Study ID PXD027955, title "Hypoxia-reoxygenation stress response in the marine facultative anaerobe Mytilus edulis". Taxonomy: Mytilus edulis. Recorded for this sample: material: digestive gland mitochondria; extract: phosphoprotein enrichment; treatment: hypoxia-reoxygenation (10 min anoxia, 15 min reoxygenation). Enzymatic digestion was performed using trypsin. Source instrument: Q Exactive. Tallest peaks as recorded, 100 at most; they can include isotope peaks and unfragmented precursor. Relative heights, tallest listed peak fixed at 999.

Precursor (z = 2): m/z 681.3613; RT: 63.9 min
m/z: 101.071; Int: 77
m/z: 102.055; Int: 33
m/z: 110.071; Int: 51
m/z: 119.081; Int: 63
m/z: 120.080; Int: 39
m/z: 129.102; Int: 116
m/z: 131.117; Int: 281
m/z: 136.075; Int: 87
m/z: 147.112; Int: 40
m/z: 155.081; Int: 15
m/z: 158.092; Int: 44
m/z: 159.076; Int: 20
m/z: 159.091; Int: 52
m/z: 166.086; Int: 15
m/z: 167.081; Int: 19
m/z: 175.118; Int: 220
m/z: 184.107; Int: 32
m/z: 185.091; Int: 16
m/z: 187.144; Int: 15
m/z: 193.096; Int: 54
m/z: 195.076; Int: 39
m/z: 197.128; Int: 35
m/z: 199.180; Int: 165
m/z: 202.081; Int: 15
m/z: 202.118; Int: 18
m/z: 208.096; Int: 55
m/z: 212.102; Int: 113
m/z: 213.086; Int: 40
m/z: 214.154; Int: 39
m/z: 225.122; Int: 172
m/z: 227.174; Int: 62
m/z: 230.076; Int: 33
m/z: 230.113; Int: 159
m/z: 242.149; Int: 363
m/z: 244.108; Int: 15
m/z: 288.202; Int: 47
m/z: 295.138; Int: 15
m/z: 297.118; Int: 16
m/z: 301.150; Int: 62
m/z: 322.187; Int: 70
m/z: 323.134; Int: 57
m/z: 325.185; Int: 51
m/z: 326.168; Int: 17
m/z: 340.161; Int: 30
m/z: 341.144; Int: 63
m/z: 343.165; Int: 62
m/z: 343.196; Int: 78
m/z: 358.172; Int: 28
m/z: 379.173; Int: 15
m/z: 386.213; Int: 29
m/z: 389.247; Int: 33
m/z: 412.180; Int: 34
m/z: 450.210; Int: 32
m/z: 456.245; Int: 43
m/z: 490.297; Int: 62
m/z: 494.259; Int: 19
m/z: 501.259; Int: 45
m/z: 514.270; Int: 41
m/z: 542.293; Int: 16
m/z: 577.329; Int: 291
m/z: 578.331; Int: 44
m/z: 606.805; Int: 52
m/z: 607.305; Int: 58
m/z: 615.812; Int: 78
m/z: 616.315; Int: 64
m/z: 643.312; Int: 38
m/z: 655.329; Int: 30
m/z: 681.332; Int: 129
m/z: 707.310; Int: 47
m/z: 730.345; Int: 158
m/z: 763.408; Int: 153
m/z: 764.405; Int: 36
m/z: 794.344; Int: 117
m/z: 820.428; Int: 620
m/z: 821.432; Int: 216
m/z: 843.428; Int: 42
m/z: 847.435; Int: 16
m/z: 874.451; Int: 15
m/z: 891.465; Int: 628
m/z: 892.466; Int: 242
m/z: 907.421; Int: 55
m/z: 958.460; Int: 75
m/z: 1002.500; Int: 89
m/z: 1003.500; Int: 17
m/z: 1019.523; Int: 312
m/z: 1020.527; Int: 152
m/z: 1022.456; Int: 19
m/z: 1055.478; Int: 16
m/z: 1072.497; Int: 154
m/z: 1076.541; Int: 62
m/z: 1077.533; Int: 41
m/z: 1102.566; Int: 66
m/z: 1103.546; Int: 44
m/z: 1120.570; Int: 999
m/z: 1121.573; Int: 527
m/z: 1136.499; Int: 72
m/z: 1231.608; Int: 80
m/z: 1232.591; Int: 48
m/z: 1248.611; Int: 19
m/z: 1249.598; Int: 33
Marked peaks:
175.118  y1 +R
288.202  y2 +L
389.247  y3 +T
490.297  y4 +T
577.329  y5 +S
763.408  y6 +W
820.428  y7 +G
891.465  y8 +A
1019.523  y9 +Q
1120.570  y10 +T
242.149  b2 +IQ
343.196  b3 +T
542.293  b5 +QA
158.092  y1-NH3
1002.500  y9-NH3
501.259  y9-H2O 2+
1102.566  y10-H2O
1103.546  y10-NH3
1231.608  y11-NH3
615.812  y11-H2O 2+
225.122  b2-NH3
325.185  b3-H2O
326.168  b3-NH3
214.154  a2
202.118  int QT-CO
212.102  int QT-H2O
230.113  int QT
244.108  int GW
301.150  int TQA
340.161  int QTQ-H2O
358.172  int QTQ
101.071  immonium Q
159.091  immonium W
578.331  y5 M+1
616.315  y11-H2O 2+ M+1
764.405  y6 M+1
821.432  y7 M+1
892.466  y8 M+1
1003.500  y9-NH3 M+1
1020.527  y9 M+1
1121.573  y10 M+1
Hits: {"IQTQAGWSTTLR": 0.99}
Theoretical neutral mass: 1360.7099 Da
Precursor error: -1.4 ppm
Intensity explained: 67%
Bond coverage: 10 of 11
Precursor neutral mass: 1360.708 Da
Order not fixed by the main ion series: I1-Q2
Likely interfering peptide: LLNDLSEQAGM[Oxidation]R [z=2] - b2 227.174, y3 379.173, y4 450.210, b4 456.245, y6 707.310, y7 794.344, y8 907.421, y9 1022.456, y10 1136.499